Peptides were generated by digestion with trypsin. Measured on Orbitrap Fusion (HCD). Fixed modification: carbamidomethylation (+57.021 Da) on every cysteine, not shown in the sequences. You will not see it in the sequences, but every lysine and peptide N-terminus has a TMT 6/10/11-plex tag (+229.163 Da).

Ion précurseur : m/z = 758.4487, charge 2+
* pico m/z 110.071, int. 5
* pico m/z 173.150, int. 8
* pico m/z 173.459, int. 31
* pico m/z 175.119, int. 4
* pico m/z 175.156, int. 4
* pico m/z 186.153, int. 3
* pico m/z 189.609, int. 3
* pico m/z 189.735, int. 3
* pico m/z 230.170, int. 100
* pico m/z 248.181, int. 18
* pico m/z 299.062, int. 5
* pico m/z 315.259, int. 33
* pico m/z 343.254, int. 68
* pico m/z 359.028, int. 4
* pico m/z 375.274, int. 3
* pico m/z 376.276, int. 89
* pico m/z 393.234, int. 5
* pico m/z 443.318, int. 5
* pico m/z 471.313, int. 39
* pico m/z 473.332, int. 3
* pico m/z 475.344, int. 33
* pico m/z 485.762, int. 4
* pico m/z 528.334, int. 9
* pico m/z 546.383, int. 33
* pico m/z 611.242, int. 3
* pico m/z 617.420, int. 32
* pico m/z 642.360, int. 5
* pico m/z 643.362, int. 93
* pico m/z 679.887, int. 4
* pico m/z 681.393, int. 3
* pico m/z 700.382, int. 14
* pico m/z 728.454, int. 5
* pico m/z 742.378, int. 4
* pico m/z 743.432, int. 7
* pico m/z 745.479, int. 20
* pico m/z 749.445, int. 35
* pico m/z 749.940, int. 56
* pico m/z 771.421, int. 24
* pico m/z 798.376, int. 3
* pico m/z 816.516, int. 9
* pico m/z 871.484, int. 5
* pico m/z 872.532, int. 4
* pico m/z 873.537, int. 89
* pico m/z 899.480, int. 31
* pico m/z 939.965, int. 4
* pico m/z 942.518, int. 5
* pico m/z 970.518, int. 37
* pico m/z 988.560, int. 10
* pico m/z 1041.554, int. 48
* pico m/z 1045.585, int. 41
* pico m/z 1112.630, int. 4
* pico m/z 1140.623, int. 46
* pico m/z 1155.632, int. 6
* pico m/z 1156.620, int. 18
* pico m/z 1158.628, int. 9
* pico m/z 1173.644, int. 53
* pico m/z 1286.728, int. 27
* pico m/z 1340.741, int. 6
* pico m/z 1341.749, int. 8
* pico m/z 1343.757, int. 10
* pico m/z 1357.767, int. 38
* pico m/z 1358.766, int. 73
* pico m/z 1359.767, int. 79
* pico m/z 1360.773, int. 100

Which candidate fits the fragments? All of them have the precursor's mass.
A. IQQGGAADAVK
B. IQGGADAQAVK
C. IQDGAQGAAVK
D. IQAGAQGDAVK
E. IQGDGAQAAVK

E, peptide IQGDGAQAAVK. Matched b and y fragment ions: 10 for A, 14 for B, 14 for C, 10 for D and 20 for E.

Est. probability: 0.99
Assignments: 230.170 = whole tag, 643.362 = b4, 873.537 = y7, 376.276 = y1, 343.254 = b1, 749.940 = parent-NH3^2, 1173.644 = y10, 1041.554 = b9, 1140.623 = b10, 1045.585 = y9, 471.313 = b2, 970.518 = b8, 749.445 = parent-H2O^2, 475.344 = y2, 546.383 = y3, 315.259 = a1, 617.420 = y4, 899.480 = b7, 771.421 = b6, 745.479 = y5, 1156.620 = y10-NH3, 700.382 = b5, 988.560 = y8, 816.516 = y6, 528.334 = b3, 1155.632 = y10-H2O, 871.484 = a7, 443.318 = a2, 728.454 = y5-NH3, 942.518 = a8, 1112.630 = a10